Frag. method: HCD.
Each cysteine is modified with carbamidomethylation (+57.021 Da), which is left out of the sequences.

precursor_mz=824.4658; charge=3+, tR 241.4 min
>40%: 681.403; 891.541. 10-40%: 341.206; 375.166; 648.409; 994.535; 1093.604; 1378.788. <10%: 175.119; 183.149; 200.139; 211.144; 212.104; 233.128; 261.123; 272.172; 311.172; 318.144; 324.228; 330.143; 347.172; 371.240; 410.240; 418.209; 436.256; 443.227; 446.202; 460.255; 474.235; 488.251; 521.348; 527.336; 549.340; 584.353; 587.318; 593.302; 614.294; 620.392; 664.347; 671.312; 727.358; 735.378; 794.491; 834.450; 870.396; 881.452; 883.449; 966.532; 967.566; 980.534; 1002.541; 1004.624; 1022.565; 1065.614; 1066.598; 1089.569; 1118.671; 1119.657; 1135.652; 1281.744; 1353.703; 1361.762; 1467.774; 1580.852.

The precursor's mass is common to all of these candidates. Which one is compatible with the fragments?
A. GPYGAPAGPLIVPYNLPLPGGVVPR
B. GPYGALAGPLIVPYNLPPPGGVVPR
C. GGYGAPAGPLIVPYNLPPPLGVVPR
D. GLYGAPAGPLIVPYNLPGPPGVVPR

Answer: A, GPYGAPAGPLIVPYNLPLPGGVVPR. Number of matched b and y ions: 23 for A, 10 for B, 4 for C and 4 for D.

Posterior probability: 99%
Annotation:
175.119: y1
183.149: int PL-CO
211.144: int PL
212.104: int PGG
233.128: int PY-CO
261.123: int PY
272.172: y2
311.172: int PGGV
318.144: b3
324.228: int PLI
341.206: y7^2+
347.172: a4
371.240: y3
375.166: b4
410.240: int PGGVV
418.209: a5
436.256: int PAGPL
446.202: b5
474.235: int VPYN
488.251: int PYNL
527.336: y5
549.340: int PAGPLI
584.353: y6
614.294: b7
671.312: b8
681.403: y7
794.491: y8
881.452: b10
891.541: y9
994.535: b11
1004.624: y10
1065.614: a12
1093.604: b12
1118.671: y11
1281.744: y12
1361.762: y13-NH3
1378.788: y13
1467.774: b15
1580.852: b16